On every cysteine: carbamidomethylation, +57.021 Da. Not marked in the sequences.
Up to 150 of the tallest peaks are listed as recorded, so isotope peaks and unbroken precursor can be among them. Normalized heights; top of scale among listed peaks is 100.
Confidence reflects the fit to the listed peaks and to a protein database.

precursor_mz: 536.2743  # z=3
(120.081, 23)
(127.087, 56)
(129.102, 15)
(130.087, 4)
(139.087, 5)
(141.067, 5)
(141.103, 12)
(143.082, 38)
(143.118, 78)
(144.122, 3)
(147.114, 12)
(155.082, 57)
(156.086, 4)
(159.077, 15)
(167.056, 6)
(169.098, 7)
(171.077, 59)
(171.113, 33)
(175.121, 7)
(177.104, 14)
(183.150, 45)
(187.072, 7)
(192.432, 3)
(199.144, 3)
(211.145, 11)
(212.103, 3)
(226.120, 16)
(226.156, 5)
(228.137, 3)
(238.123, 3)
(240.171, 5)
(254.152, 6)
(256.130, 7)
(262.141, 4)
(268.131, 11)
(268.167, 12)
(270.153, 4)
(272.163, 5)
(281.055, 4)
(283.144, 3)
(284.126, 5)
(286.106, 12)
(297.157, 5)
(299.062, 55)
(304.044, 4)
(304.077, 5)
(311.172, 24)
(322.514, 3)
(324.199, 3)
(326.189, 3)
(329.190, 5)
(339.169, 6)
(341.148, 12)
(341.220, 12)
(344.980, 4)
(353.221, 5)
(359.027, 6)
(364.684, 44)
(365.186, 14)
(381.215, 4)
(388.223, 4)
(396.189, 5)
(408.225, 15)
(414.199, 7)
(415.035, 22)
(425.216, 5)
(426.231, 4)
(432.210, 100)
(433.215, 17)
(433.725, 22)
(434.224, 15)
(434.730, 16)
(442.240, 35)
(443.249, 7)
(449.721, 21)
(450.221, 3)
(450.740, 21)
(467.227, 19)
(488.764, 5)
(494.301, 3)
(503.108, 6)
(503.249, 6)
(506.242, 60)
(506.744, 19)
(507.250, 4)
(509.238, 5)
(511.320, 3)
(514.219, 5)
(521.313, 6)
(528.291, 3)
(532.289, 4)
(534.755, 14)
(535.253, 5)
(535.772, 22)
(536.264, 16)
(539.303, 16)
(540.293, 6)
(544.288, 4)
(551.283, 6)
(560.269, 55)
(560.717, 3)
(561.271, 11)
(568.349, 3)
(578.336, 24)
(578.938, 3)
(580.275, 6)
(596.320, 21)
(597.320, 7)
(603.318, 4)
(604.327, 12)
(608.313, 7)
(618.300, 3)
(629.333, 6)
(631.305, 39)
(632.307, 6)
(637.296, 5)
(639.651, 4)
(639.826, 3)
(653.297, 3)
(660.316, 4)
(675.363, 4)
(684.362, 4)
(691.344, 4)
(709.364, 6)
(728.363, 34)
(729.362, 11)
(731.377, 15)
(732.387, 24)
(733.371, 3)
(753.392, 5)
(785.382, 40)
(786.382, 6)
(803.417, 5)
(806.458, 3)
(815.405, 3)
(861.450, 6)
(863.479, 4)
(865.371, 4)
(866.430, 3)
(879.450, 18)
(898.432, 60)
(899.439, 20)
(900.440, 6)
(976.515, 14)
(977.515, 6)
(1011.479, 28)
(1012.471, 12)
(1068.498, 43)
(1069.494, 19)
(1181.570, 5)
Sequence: GLTGPIGP[Oxidation]P[Oxidation]GPAGAP[Oxidation]GDK [0.75]
Peak assignments:
int(GP-CO) 127.09
y1-H2O 129.10
y1-NH3 130.09
int(TG-H2O) 141.07
int(PA-CO) 141.10
int(GP[Oxidation]-CO) 143.08
a2 143.12
a2 M+1 144.12
y1 147.11
int(GP) 155.08
int(GP) M+1 156.09
int(TG) 159.08
int(PA) 169.10
int(GP[Oxidation]) 171.08
b2 171.11
int(PI-CO) 183.15
int(PI) 211.15
int(GPA) 226.12
b3-H2O 254.15
int(TGP) 256.13
y2 262.14
int(P[Oxidation]GP) 268.13
int(GPI) 268.17
b3 272.16
int(GPAG) 283.14
int(GP[Oxidation]P[Oxidation]) 284.13
int(P[Oxidation]GD) 286.11
int(PAGA) 297.16
b4-H2O 311.17
int(P[Oxidation]GPA) 339.17
int(GP[Oxidation]P[Oxidation]G) 341.15
y8 2+ 364.68
y8 2+ M+1 365.19
int(PIGP[Oxidation]) 381.22
int(P[Oxidation]GPAG) 396.19
b5-H2O 408.23
y4-H2O 414.20
b5 426.23
y4 432.21
y4 M+1 433.22
y10 2+ 449.72
y10 2+ M+1 450.22
int(P[Oxidation]GPAGA) 467.23
y5 503.25
y11 2+ 506.24
y11 2+ M+1 506.74
y11 2+ M+2 507.25
int(P[Oxidation]P[Oxidation]GPAG) 509.24
b6-H2O 521.31
int(PIGP[Oxidation]P[Oxidation]G) 551.28
y6 560.27
y6 M+1 561.27
b7-H2O 578.34
y7 631.31
y7 M+1 632.31
y14 2+ 639.83
y8 728.36
y8 M+1 729.36
y9 785.38
y9 M+1 786.38
b10-H2O 861.45
b10 879.45
y10 898.43
y10 M+1 899.44
y10 M+2 900.44
b11 976.52
b11 M+1 977.52
y11 1011.48
y12 1068.50
y12 M+1 1069.49
y13 1181.57

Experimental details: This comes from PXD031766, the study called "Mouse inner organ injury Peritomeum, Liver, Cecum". Species: Mus musculus. Sample details: strain: C57BL/6J; genotype: wild type; material: peritoneum; site: original labeled patch; treatment: surface matrix labeling with NHS-biotin and distant injury; time: 24 hours post injury; extract: streptavidin pulldown of biotin-labeled matrix. For digestion, trypsin was used. Peptides were fragmented with HCD and the spectra were recorded on Q Exactive HF.